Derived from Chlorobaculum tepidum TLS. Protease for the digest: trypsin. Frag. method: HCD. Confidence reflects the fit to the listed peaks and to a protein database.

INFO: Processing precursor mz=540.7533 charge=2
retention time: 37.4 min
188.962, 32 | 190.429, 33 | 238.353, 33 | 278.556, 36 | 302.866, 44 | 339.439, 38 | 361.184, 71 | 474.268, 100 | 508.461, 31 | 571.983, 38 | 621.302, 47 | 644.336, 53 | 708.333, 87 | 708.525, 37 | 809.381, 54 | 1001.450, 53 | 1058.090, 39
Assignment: EAATSM(ox)IGER
Posterior probability: 0.99
Modifications: oxidation on M6 | Molecular formula: C42H73N13O18S | Error: +0.3 ppm | Intensity explained: 50% | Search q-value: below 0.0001 | Species: Chlorobaculum tepidum | Observed mass: 1079.492 Da
Peak assignments: 361.184 = y3, 474.268 = y4, 621.302 = y5, 708.333 = y6, 809.381 = y7, 644.336 = y6-CH4SO